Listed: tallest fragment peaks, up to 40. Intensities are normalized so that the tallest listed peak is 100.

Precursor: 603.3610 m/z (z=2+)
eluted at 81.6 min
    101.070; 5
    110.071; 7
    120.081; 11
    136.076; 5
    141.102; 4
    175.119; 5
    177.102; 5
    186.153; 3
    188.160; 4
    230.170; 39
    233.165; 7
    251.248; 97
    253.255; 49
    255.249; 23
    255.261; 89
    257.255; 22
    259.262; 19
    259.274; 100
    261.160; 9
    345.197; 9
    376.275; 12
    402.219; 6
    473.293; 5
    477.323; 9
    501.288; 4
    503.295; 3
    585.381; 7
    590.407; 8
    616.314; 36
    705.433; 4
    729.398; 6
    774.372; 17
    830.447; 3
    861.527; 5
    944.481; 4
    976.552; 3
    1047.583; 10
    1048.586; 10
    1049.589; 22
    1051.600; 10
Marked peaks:
y1 +K[TMT6plex]	376.275
y2 +T	477.323
y3 +I	590.407
y4 +D	705.433
y6 +GV	861.527
b1 +[TMT6plex]-D	345.197
b2 +G	402.219
b3 +V	501.288
b4 +D	616.314
b5 +I	729.398
b6 +T	830.447
a3	473.293
tag ion	230.170
Candidate peptides:
  [TMT6plex]-DGVDITK[TMT6plex] (confidence 0.50)
  [TMT6plex]-DGVDLTK[TMT6plex] (confidence 0.50)
These differ only by I and L, which have the same mass.
Precursor neutral mass: 1204.707 Da

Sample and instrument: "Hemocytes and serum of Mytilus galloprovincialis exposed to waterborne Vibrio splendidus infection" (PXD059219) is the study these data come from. In terms of species, the sample is from Mytilus galloprovincialis. The sample: run type: fraction series; material: hemocytes; tmt mix: 5 control and 5 Vibrio splendidus infected pools; fraction: high pH fraction 3. The digesting enzyme was trypsin. Spectrometer: LTQ Orbitrap Elite.